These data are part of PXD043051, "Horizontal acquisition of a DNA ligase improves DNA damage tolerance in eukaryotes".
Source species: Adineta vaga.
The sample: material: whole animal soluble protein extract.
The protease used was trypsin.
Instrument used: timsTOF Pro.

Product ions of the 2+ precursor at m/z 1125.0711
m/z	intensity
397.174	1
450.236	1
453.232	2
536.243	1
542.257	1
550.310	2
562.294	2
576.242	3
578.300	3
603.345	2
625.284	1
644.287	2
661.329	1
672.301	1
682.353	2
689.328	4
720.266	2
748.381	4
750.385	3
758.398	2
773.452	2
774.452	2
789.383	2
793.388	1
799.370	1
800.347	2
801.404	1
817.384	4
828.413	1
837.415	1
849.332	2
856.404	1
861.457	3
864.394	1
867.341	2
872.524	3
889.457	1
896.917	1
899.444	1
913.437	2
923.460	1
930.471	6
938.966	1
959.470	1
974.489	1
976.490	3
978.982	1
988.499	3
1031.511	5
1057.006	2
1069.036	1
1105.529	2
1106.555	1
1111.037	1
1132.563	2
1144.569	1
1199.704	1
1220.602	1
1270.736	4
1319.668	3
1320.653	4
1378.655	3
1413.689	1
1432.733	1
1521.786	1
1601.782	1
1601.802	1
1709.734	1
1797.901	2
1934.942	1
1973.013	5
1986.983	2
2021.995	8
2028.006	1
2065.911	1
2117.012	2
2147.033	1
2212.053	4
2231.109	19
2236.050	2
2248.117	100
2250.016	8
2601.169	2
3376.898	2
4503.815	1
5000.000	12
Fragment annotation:
ion	m/z
y4	562.294
y5 +W	748.381
y6 +L	861.457
y7 +D	976.490
y8 +E	1105.529
y10 +TI	1319.668
y11 +I	1432.733
b5	576.242
b6 +L	689.328
b7 +Q	817.384
b8 +I	930.471
b9 +T	1031.511
y7-NH3	959.470
y16-NH3^2	978.982
b6-NH3	672.301
b7-H2O	799.370
b7-NH3	800.347
b8-NH3	913.437
a6	661.329
Suggested sequence: FQNADLQITIEDLWTQWK, 99%
Modified residues: none
Molecular formula: C104H153N25O31
Monoisotopic mass: 2248.1164 Da
Share of listed intensity explained: 16%
Backbone bonds with an ion: 10 of 17
From protein: SAM domain-containing protein (XAT740_LOCUS45146, A0A815YZR9)
Protein positions: 98-115
Order not shown by the fragments: F1-D5, T15-K18
Probable second peptide in the scan: SGETEDTFIADLVVGLGTGQIK (2+, m/z 1125.59): y6 603.345, b7 720.266, y8 773.452, b8 867.341, y9 872.524, y12 1199.704, y13 1270.736